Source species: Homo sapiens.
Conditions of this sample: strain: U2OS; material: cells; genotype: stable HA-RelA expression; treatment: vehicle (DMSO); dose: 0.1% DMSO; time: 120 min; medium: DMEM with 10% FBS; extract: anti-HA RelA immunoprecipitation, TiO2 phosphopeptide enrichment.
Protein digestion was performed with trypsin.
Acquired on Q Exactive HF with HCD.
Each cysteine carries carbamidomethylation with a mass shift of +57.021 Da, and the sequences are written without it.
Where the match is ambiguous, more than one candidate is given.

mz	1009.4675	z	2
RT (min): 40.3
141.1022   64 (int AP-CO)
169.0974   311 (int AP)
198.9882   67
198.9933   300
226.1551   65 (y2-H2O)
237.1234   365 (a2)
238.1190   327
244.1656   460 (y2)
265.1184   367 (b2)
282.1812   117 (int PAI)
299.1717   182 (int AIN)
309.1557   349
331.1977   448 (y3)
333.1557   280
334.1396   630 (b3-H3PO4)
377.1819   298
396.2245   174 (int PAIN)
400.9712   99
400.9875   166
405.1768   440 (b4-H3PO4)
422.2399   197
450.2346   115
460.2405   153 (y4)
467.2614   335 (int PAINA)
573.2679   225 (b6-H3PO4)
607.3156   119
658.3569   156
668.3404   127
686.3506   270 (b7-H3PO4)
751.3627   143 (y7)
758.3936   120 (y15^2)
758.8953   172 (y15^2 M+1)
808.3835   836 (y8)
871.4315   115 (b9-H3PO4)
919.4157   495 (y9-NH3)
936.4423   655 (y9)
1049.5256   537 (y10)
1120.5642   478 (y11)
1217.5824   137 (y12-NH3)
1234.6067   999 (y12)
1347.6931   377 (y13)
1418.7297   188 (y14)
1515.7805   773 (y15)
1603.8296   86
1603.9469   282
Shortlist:
1. TYS(+79.97)APAINAIQGGSFESPK	high
PTMs: phosphorylation on S3 | Elemental formula: C86H133N22O32P | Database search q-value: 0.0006 | Source protein: Oxysterol-binding protein-related protein 3 (OSBPL3, Q9H4L5) | Location: 249-267 | Taxon: Homo sapiens | Measured neutral mass: 2016.920 Da | Residues the ladder does not order: T1-Y2, S3-A4, G13-F15, P18-K19